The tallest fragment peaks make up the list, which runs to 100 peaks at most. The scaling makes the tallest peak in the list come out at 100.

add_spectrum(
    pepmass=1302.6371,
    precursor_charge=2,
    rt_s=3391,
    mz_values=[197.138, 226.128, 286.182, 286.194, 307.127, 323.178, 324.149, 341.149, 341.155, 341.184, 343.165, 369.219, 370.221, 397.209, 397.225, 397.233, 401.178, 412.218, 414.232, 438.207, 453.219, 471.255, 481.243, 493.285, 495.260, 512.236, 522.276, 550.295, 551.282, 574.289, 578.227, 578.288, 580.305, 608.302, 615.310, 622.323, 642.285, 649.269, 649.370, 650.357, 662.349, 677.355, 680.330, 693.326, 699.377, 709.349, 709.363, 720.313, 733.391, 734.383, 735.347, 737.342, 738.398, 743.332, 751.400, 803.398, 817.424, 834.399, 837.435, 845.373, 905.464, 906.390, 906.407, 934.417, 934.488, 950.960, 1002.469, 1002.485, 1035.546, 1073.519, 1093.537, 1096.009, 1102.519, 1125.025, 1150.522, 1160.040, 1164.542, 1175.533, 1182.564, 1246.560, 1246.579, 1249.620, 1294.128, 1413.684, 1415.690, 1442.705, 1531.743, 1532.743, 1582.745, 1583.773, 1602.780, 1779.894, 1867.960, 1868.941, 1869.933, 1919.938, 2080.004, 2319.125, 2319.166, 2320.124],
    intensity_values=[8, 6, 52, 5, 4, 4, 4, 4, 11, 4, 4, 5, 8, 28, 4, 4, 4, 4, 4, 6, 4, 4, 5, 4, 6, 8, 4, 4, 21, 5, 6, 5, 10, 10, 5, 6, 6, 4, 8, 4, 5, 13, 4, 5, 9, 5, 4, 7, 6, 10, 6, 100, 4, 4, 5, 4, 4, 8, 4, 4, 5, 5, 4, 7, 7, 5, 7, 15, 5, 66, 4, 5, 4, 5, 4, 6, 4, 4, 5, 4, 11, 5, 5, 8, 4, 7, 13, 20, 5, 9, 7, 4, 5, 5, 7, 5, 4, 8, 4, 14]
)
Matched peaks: {"y(3)": 286.182, "b(3)": 341.149, "int. PSGV": 341.184, "int. PIGE": 397.209, "y(5)": 414.232, "b(4)": 438.207, "y(6)": 471.255, "int. PAAPSG": 481.243, "b(5)": 551.282, "a(6)": 580.305, "b(6)": 608.302, "y(8)": 615.310, "int. PQPIGE": 622.323, "a(7)": 709.349, "b(7)-NH3": 720.313, "b(7)": 737.342, "b(8)": 834.399, "y(11)": 934.417, "b(10)": 1002.485, "b(11)": 1073.519, "prec-NH3 2+": 1294.128, "b(15)": 1413.684, "y(18)": 1531.743, "y(18) M+1": 1532.743, "y(19)": 1602.780, "b(26)": 2319.125, "b(26) M+1": 2320.124}
Likeliest peptide: DPQPIGEPPAAPSGVGSLTM(ox)ASGGGAPVA [99%]
Calculated monoisotopic mass: 2603.2537 Da; Error: +2.3 ppm; Intensity explained: 53%; Bonds covered: 14 of 28; Precursor neutral mass: 2603.260 Da; Order not shown by the fragments: D1-Q3, P9-A10, P12-V15, G16-L18, T19-A21, S22-G23, G25-A26, P27-A29

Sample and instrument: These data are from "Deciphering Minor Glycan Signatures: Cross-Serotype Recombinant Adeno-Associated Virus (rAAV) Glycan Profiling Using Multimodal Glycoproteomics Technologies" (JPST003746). Recorded for this sample: organism: adeno-associated virus (recombinant vector); strain: AAV serotype 9; material: purified recombinant AAV vector preparation. Proteins were subjected to digestion with Asp-N. Data acquired on timsTOF fleX MALDI-2.